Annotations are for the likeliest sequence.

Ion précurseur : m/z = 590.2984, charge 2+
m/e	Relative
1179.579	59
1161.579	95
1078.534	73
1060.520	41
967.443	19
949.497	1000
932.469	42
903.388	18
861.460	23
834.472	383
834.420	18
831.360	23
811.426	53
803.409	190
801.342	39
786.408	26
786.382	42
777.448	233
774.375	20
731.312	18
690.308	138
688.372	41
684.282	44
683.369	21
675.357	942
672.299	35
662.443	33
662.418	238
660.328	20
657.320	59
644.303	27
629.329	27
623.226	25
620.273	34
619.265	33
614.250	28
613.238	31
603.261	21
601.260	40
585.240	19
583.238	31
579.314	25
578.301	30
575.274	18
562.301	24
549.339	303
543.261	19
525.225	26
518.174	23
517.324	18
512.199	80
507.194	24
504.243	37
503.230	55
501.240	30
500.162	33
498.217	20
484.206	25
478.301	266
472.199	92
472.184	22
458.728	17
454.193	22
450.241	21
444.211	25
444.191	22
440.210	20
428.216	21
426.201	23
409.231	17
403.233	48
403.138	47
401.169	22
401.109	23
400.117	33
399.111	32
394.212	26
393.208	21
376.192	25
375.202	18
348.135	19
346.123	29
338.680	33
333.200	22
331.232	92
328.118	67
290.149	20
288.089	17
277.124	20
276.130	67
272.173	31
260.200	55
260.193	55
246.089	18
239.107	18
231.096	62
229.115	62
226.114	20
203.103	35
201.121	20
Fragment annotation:
- 203.103: a2
- 231.096: b2
- 260.200: y2
- 290.149: internal-AFA
- 328.118: b3-H2O
- 331.232: y3
- 346.123: b3
- 401.169: internal-DGDL
- 403.233: internal-LAFA
- 409.231: y8-NH3^2+
- 478.301: y4
- 500.162: b5-H2O
- 518.174: b5
- 549.339: y5
- 613.238: b6-H2O
- 662.418: y6
- 684.282: b7-H2O
- 777.448: y7
- 831.360: b8-H2O
- 834.472: y8
- 932.469: y9-NH3
- 949.497: y9
- 1060.520: y10-H2O
- 1078.534: y10
- 1179.579: prec
Best hit: TEDGDLAFALK (99%)
Mass error: +0.3 ppm
Matched intensity: 48%
Bond coverage: 9 of 10
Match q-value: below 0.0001
Measured neutral mass: 1178.582 Da
Stretches of unproven order: L10-K11
Likely co-fragmented peptide: DLFQPQQFR (2+), giving y3 450.241, b4 504.243, y4 578.301, y5 675.357, y6 803.409

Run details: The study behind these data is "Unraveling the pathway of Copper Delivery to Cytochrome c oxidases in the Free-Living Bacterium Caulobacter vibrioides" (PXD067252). In terms of species, the sample is from Caulobacter vibrioides NA1000. The sample: strain: NA1000; material: whole cells. Digestion: trypsin. Spectra from timsTOF Pro.